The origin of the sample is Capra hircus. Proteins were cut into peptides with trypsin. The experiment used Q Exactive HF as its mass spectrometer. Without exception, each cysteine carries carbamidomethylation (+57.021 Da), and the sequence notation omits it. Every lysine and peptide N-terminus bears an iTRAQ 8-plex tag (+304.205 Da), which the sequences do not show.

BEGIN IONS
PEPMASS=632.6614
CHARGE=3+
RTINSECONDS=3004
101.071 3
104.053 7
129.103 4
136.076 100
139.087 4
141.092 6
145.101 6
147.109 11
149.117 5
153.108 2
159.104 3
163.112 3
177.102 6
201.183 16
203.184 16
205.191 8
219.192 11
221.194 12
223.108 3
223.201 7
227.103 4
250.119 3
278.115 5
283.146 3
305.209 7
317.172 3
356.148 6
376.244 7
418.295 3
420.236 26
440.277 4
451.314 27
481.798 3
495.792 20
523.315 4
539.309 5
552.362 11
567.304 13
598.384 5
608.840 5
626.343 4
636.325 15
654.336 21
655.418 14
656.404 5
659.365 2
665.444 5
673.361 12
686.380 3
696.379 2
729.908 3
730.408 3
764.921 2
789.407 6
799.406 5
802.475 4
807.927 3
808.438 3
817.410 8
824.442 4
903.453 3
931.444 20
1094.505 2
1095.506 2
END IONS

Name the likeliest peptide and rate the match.
DFSYNYFGFK (prob. 99%)

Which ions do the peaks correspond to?
  136.076 Imm-Y
  305.209 tag ion
  420.236 b1
  451.314 y1
  539.309 a2
  567.304 b2
  598.384 y2
  626.343 a3
  636.325 b3-H2O
  654.336 b3
  789.407 a4
  802.475 y4
  817.410 b4
  903.453 a5
  931.444 b5
  1094.505 b6
  1095.506 b6 iso1